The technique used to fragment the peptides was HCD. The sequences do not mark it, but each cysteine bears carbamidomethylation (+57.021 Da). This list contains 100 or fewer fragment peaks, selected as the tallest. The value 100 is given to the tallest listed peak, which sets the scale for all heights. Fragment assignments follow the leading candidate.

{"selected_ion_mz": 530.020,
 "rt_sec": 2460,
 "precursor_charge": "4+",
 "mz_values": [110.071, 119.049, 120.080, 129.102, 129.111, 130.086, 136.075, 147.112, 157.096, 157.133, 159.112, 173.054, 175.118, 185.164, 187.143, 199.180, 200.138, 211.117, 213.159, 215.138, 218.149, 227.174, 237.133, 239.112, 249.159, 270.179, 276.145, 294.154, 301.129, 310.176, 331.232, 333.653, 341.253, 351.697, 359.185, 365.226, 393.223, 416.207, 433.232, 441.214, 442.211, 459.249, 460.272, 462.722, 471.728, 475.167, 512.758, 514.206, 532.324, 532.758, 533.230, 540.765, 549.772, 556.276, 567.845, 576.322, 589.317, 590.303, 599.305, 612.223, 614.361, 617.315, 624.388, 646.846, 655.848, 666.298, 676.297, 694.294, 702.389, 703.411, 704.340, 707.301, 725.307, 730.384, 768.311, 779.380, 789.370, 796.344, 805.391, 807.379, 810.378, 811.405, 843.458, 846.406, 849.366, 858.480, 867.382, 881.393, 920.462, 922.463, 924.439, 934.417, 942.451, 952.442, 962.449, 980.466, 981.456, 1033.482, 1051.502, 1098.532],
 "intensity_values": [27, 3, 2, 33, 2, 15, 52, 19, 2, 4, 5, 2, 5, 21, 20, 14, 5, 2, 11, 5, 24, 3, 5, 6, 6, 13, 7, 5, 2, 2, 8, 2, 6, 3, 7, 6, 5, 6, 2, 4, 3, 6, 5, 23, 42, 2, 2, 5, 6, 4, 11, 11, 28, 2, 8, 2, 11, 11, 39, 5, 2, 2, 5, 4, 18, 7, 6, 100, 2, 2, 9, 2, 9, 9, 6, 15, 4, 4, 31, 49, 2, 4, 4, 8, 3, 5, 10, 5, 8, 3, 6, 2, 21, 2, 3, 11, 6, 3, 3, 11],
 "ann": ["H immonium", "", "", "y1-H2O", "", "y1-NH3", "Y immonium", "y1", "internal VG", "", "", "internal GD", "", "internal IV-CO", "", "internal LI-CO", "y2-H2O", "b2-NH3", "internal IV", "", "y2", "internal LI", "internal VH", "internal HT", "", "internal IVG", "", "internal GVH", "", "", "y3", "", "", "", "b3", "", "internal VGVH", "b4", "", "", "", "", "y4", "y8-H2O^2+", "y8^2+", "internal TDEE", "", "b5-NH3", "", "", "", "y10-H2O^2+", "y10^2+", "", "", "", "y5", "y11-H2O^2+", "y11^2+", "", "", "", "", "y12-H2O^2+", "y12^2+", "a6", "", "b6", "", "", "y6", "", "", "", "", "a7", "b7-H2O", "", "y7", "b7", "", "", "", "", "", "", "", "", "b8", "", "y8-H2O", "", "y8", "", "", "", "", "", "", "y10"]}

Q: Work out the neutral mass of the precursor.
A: That works out to 2116.051 Da: (m/z − 1.00728) × 4.

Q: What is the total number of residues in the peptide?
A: 19 residues long.

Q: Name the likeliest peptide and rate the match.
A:
* RAMGDYLIVGVHTDEEIAK - almost certain